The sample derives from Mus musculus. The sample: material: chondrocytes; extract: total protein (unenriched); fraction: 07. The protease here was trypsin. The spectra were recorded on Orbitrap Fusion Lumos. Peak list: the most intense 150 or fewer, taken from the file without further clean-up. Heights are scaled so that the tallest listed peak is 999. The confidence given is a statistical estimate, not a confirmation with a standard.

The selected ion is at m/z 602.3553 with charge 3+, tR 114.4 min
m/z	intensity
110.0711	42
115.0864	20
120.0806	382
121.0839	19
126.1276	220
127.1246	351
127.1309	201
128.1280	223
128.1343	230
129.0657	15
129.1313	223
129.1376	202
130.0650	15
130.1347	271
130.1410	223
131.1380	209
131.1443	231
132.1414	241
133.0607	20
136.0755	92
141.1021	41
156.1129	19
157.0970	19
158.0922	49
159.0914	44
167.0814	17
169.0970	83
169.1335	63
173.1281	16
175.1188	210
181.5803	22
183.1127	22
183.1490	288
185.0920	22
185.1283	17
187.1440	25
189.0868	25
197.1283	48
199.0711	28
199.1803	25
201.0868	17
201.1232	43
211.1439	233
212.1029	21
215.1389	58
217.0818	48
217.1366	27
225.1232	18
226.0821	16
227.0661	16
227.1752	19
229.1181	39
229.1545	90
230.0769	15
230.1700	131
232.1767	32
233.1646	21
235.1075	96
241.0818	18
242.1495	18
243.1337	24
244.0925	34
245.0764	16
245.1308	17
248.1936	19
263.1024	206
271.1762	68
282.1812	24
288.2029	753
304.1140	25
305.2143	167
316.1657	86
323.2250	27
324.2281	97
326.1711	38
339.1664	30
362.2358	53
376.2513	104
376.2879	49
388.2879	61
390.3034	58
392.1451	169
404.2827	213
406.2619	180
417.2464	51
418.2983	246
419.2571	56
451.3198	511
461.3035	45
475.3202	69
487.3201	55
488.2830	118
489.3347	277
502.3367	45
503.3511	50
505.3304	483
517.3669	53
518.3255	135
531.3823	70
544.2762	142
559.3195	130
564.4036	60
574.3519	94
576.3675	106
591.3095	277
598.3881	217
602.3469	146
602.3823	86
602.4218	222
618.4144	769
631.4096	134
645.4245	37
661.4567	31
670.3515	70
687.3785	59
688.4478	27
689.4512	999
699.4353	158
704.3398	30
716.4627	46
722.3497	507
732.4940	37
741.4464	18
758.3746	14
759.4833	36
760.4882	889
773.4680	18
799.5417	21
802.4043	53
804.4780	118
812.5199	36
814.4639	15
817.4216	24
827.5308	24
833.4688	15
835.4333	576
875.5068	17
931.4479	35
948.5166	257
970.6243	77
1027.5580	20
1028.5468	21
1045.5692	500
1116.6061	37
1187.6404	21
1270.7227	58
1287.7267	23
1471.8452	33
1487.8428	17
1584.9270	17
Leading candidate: [TMTpro]-TVLAAPLLMSTDLR
Posterior probability: 99%
Alternative assignments: none in contention
Modified residues: a TMTpro tag on the N-terminus
Precursor error: -0.7 ppm
Share of listed intensity explained: 62%
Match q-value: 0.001
From protein: Alpha-N-acetylgalactosaminidase (Naga, Q9QWR8)
Taxon: Mus musculus
Neutral mass: 1804.044 Da
Cleavage: one end was not made by the enzyme
Peaks accounted for:
y1 175.1188
y2 288.2029
y5 591.3095
y6 722.3497
y7 835.4333
y8 948.5166
y9 1045.5692
y10 1116.6061
y11 1187.6404
b1 406.2619
b2 505.3304
b3 618.4144
b4 689.4512
b5 760.4882
b7 970.6243
y1-17 158.0922
y2-17 271.1762
y6-18 704.3398
y7-18 817.4216
y9-18 1027.5580
y9-17 1028.5468
b2-18 487.3201
a4 661.4567
a5 732.4940
internal-AP-28 141.1021
internal-AP 169.0970
internal-PL-28 183.1490
internal-LA 185.1283
internal-ST 189.0868
internal-TD-18 199.0711
internal-LL-28 199.1803
internal-DL-28 201.1232
internal-PL 211.1439
internal-TD 217.0818
internal-LM-28 217.1366
internal-LL 227.1752
internal-DL 229.1181
internal-LM 245.1308
internal-APL 282.1812
internal-STD 304.1140
internal-PLL 324.2281
whole tag 305.2143
tag reporter 126.1276
tag reporter 127.1246
tag reporter 127.1309
tag reporter 128.1280
tag reporter 128.1343
tag reporter 129.1313
tag reporter 129.1376
tag reporter 130.1347
tag reporter 130.1410
tag reporter 131.1380
tag reporter 131.1443
tag reporter 132.1414